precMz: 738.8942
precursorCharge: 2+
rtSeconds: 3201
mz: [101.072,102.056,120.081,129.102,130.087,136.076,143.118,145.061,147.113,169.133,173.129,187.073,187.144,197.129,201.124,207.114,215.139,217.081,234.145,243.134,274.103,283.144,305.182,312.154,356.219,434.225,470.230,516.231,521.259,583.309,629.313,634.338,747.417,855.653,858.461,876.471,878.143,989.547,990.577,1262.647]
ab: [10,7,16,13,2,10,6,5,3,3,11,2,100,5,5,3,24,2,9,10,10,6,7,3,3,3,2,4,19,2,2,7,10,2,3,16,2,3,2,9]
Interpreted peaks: 102.06 is immonium E, 129.10 is y1-H2O, 130.09 is y1-NH3, 145.06 is int SG, 147.11 is y1, 173.13 is int LS-CO, 187.07 is int GE, 187.14 is a2, 197.13 is b2-H2O, 201.12 is int LS, 215.14 is b2, 217.08 is int SE, 234.15 is y2, 243.13 is int EI, 274.10 is int SGE, 305.18 is y3, 356.22 is int IEI, 434.23 is y4, 470.23 is b5-H2O, 521.26 is y5, 583.31 is b6-H2O, 634.34 is y6, 747.42 is y7, 858.46 is y8-H2O, 876.47 is y8, 989.55 is y9, 1262.65 is y12
Candidate: TLSGEIEILSEASK
Estimated probability: 0.99
Mods: none
Chemical formula: C63H109N15O25
Monoisotopic mass: 1475.7719 Da
Mass error: +1.3 ppm
Matched intensity: 81%
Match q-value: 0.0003
Protein match: Methyl-accepting chemotaxis protein (TPE_0801, S5ZL48)
Residues: 562-575
Residues the ladder does not order: T1-L2, S3-E5

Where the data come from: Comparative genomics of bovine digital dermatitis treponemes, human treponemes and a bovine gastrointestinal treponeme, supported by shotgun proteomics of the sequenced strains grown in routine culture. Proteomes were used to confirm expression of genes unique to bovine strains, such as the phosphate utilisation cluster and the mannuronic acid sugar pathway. Enzyme: trypsin. Acquired on Q Exactive.